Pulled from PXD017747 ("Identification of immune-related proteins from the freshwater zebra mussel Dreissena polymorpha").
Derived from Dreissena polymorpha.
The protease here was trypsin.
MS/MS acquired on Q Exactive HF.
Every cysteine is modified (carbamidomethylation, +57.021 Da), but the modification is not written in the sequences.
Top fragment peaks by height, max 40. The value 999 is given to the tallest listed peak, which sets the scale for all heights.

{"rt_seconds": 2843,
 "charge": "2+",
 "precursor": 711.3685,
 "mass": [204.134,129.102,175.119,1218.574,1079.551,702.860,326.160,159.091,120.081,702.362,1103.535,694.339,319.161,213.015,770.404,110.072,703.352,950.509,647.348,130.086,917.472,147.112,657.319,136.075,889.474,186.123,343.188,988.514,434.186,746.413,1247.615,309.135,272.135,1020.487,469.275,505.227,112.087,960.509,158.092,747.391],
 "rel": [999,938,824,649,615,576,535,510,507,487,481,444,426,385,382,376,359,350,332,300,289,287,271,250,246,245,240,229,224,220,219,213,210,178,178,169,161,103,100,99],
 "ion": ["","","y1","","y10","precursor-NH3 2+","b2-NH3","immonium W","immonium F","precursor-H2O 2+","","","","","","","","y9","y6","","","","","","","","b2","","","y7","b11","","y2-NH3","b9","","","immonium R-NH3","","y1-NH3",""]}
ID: WREGFVGTSLNR, 0.99
Modifications: none | Matched intensity: 42% | Backbone bonds with an ion: 6 of 11 | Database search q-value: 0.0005 | Protein: Secreted protein (DPMN_123999, A0A9D4GVC5) | Location: 40-51 | Organism: Dreissena polymorpha | Measured neutral mass: 1420.722 Da | Order not fixed by the main ion series: W1-R2, G4-F5, G7-S9, L10-N11
Apparently also in the isolation window: RIEEELFADDGK, charge 2, m/z 711.35; its peaks: 147.112 (y1), 204.134 (y2), 319.161 (y3), 434.186 (y4), 505.227 (y5), 657.319 (b5), 770.404 (b6), 917.472 (b7), 988.514 (b8), 1103.535 (b9)